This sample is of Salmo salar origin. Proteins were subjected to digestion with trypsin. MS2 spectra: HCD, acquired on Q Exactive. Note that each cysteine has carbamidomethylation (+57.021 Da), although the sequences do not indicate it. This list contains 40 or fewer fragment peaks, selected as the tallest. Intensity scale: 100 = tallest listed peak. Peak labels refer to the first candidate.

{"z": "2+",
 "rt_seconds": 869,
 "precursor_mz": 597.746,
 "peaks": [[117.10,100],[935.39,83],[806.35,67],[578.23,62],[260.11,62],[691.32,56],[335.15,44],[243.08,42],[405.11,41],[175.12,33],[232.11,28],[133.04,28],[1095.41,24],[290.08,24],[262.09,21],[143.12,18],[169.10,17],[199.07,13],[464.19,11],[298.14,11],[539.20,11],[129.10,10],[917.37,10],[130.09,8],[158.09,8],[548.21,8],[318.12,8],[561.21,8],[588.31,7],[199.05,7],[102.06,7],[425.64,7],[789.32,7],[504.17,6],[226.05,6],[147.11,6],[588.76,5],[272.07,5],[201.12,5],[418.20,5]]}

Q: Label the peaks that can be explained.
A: {"E immonium": 102.06, "C(cam) immonium": 133.04, "y1-NH3+": 158.09, "y1+": 175.12, "a2+": 232.11, "b2+": 260.11, "CE-CO internal": 262.09, "CE-H2O internal": 272.07, "CE internal": 290.08, "y2-NH3+": 318.12, "y2+": 335.15, "CED internal": 405.11, "y3+": 464.19, "b4+": 504.17, "y8-H2O++": 539.20, "y8++": 548.21, "y4-NH3+": 561.21, "y4+": 578.23, "y5+": 691.32, "y6-NH3+": 789.32, "y6+": 806.35, "y7-H2O+": 917.37, "y7+": 935.39, "y8+": 1095.41}

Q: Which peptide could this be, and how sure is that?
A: VCEDINECR
Probability: 0.99
Runners-up: none